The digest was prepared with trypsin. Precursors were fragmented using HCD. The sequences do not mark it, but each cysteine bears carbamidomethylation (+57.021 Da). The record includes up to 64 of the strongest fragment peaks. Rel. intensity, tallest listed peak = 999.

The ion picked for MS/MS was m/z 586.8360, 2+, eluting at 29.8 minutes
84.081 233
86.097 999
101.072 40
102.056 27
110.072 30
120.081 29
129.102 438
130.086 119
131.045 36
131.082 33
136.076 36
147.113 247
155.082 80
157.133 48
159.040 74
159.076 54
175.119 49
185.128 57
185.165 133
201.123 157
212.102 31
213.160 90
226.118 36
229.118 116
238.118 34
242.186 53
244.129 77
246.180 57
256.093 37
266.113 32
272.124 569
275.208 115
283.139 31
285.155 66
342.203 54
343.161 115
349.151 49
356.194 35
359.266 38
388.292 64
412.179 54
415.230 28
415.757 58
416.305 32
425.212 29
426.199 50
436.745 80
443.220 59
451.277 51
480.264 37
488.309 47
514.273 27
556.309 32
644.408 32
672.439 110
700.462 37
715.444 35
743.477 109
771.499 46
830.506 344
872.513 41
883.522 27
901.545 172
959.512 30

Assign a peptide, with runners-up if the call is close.
[Carbamyl]-DLASAGNLLKK (secure, 99%)

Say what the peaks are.
m/z 84.081: imm. K-NH3
m/z 86.097: imm. L/I
m/z 129.102: y1-H2O+
m/z 130.086: y1-NH3+
m/z 131.045: a1+
m/z 131.082: internal AS-CO
m/z 147.113: y1+
m/z 157.133: internal LA-CO
m/z 159.040: b1+
m/z 159.076: internal AS
m/z 185.128: internal LA
m/z 242.186: internal LK
m/z 244.129: a2+
m/z 272.124: b2+
m/z 275.208: y2+
m/z 285.155: internal GNL
m/z 343.161: b3+
m/z 356.194: internal AGNL
m/z 388.292: y3+
m/z 412.179: b4-H2O+
m/z 415.757: y8++
m/z 451.277: y9++
m/z 672.439: y6+
m/z 743.477: y7+
m/z 830.506: y8+
m/z 901.545: y9+

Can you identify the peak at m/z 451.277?
The peak at m/z 451.277 comes from y9++, that is, the last 9 residues (ASAGNLLKK), charge 2+.